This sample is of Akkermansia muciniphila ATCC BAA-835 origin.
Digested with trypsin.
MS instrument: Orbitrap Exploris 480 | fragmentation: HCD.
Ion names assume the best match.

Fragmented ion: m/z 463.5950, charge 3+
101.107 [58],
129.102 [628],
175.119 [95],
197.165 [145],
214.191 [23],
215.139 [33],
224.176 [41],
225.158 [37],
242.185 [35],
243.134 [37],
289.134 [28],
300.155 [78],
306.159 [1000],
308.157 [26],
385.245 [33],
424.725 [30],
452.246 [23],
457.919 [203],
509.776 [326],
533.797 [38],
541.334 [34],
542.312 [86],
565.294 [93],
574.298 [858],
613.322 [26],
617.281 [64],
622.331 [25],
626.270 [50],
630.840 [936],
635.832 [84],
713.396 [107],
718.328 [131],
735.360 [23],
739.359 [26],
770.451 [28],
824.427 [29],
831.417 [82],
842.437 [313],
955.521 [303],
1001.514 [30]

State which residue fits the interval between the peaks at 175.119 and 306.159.
Taking the difference yields 131.040, in agreement with methionine (M), residue mass 131.040.

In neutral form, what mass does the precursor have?
1387.763 Da = 3 × (m/z − 1.00728).

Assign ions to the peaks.
175.119 [y1 +R], 306.159 [y2 +M], 735.360 [y6], 424.725 [y7²⁺ +I], 509.776 [y9²⁺ +GI], 574.298 [y10²⁺ +E], 630.840 [y11²⁺ +L], 242.185 [b2 +KL], 541.334 [b5 +EGI], 542.312 [b10²⁺], 289.134 [y2-NH3], 617.281 [y5-NH3], 718.328 [y6-NH3], 831.417 [y7-NH3], 1001.514 [y9-NH3], 565.294 [y10-H2O²⁺], 622.331 [y11-NH3²⁺], 224.176 [b2-H2O], 225.158 [b2-NH3], 533.797 [b10-NH3²⁺], 101.107 [a1], 214.191 [a2], 457.919 [prec-NH3³⁺], 215.139 [internal-IT], 243.134 [internal-LE], 300.155 [internal-LEG], 385.245 [internal-GIIT]

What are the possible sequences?
KLEGIITGRDMR [99%]

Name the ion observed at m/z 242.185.
m/z 242.185 represents b2, namely the first 2 residues (KL), charge 1+.

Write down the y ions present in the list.
y1, y2, y6, y7, y9, y10 and y11.

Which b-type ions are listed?
b2, b5 and b10.